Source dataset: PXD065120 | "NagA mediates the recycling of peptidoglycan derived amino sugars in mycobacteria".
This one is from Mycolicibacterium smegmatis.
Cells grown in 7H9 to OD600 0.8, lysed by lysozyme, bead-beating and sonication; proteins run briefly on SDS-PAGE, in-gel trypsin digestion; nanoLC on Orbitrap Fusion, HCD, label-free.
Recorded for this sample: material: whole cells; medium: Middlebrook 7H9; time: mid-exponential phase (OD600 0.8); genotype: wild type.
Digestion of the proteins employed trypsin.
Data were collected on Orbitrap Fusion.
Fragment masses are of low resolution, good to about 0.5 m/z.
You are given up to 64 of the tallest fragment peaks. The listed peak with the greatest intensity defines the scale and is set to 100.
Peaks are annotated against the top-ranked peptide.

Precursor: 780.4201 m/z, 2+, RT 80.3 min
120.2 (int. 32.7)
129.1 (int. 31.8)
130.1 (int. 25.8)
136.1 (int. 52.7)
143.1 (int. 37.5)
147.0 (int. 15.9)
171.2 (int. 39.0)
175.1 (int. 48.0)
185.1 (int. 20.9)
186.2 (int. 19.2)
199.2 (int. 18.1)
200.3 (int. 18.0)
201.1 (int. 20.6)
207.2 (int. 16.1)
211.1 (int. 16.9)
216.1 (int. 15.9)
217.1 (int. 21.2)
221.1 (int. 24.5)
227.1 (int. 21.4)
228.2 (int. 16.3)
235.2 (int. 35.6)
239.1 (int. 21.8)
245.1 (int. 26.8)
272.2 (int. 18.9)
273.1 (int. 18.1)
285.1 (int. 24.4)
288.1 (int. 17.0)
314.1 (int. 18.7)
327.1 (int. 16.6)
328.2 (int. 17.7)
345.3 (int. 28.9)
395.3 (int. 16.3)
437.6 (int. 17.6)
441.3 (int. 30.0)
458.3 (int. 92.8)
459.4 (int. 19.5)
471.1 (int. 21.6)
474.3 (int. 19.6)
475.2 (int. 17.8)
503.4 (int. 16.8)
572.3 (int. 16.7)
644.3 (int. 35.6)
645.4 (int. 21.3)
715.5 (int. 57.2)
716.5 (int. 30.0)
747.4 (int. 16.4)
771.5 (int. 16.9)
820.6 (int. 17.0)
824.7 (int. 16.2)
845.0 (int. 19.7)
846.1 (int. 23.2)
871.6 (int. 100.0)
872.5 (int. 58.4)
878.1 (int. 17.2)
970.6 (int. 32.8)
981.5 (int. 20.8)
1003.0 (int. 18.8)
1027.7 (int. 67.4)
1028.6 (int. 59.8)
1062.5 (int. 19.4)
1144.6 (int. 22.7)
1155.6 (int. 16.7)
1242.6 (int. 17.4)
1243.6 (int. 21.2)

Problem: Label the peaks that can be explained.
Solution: y1 +R 175.1, y4 +PVS 458.3, y5 +W 644.3, y6 +A 715.5, y8 +GV 871.6, y9 +V 970.6, y10 +G 1027.7, y11 +Q 1155.6, y12 +S 1242.6, b2 +AV 171.2, y4-NH3 441.3, b6-H2O 572.3, a2 143.1, precursor-H2O^2 771.5, imm. F 120.2, y4 isotope 459.4, y6 isotope 716.5, y8 isotope 872.5

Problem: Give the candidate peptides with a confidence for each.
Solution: AVFSQGVGVAWPVSR
Match confidence: very strong

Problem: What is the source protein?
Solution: Isoflavone reductase (MSMEI_6573, I7GGN7), residues 269 to 283.

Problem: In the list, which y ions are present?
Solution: y1, y4, y5, y6, y8, y9, y10, y11 and y12.

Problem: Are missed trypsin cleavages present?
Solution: No missed sites.

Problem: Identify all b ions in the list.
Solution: b2.